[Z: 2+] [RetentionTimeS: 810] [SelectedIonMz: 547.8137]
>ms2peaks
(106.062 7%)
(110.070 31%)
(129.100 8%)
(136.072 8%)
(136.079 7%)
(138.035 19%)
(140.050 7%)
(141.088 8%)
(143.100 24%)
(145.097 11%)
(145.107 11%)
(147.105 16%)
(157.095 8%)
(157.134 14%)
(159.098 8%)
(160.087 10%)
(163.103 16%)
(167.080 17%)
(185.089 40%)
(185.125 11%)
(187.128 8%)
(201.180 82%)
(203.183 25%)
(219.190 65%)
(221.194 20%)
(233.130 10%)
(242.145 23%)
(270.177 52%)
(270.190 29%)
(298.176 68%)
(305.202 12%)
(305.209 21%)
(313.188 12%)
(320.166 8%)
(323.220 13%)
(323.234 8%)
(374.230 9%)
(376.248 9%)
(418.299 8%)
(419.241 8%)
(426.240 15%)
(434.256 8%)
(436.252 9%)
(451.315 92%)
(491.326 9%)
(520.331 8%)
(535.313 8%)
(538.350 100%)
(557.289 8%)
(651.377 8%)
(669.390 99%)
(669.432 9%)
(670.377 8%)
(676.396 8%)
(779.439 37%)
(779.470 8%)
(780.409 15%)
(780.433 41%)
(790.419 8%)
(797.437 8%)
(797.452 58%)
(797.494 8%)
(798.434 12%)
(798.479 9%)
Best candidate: (ac)-AAIQMSK(itraq8)
Certainty: 0.99
Modifications: acetylation on the N-terminus and an iTRAQ 8-plex tag on K7; Formula: C40[13C]7H83N12[15N]O14S; Calculated mass: 1093.6108 Da; Explained intensity: 48%; Backbone bonds with an ion: 5 of 6; Measured neutral mass: 1093.613 Da; Order not fixed by the main ion series: A1-A2
Assignments: 157.095 [a2] | 167.080 [b2-H2O] | 185.089 [b2] | 270.177 [a3] | 298.176 [b3] | 313.188 [int AIQ] | 426.240 [b4] | 451.315 [y1] | 520.331 [y2-H2O] | 538.350 [y2] | 651.377 [y3-H2O] | 669.390 [y3] | 779.439 [y4-H2O] | 780.433 [y4-NH3] | 797.452 [y4]

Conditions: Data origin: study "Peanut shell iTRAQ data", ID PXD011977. The specimen is from Arachis hypogaea. Sample details: run type: fraction series; material: shell; extract: high-pH reversed-phase peptide fraction; itraq channels: mixed treatment conditions. The digestion used trypsin. Instrument of acquisition: TripleTOF 5600.